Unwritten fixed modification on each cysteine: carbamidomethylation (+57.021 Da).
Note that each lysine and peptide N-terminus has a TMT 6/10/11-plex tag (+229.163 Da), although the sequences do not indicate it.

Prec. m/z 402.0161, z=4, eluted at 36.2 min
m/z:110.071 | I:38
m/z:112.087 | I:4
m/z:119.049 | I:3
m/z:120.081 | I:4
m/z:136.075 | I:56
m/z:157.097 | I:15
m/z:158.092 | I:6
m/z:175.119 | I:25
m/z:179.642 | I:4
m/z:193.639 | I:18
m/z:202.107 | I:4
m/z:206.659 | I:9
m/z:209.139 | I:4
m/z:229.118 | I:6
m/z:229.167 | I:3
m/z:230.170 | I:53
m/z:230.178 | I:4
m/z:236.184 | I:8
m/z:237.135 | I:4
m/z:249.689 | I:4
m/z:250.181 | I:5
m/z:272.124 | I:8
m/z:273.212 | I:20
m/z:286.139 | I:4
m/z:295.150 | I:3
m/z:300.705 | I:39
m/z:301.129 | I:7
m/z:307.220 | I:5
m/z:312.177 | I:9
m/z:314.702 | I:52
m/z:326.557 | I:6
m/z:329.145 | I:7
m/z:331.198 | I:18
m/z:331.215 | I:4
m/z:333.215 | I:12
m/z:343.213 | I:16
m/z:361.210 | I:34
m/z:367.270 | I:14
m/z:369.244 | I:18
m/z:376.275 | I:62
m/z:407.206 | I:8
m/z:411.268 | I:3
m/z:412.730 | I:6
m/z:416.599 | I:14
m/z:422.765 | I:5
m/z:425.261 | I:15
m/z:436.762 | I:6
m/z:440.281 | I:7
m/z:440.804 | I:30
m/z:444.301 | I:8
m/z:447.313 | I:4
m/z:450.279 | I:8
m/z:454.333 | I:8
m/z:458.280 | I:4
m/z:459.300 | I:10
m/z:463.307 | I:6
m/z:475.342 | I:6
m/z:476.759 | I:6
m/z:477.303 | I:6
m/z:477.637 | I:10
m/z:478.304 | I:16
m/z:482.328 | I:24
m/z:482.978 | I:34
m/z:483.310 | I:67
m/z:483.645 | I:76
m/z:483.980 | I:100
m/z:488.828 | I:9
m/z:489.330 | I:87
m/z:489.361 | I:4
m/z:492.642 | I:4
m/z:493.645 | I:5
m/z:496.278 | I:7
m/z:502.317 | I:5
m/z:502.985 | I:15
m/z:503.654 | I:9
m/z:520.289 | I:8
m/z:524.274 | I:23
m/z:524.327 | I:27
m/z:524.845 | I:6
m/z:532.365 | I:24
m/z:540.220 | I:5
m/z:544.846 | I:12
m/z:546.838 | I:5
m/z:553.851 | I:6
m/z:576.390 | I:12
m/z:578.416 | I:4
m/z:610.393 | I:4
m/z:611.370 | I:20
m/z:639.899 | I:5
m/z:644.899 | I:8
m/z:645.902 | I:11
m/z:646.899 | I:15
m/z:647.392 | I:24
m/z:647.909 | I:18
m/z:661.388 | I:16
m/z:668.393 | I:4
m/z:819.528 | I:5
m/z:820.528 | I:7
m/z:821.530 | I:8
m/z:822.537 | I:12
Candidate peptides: {"RLEPFKK": "99%"}
Mods: only the fixed ones; Chemical formula: C67[13C]12H132N15[15N]3O16; Monoisotopic mass: 1604.0382 Da; Intensity explained: 26%; Cleavages seen: 6 of 6; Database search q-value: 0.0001; Species: Mus musculus; Precursor neutral mass: 1604.035 Da; Stretches of unproven order: none
Peak labels: 112.087 imm R-17 | 120.081 imm F | 193.639 b(1)^2 | 230.170 whole tag | 250.181 b(2)^2 | 314.702 b(3)^2 | 326.557 y(4)^3 | 367.270 y(2)^2 | 376.275 y(1) | 436.762 b(5)^2 | 440.804 y(3)^2 | 482.328 b(2)-17 | 489.330 y(4)^2 | 544.846 y(5)-18^2 | 553.851 y(5)^2 | 610.393 y(6)^2 | 611.370 b(3)-17

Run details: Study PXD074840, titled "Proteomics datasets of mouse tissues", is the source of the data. The sample material stems from Mus musculus. Conditions of this sample: strain: C57BL/6N; sex: male and female mixed in TMT set. Proteolytic enzyme: trypsin. Instrument: Orbitrap Exploris 240; fragmentation: HCD.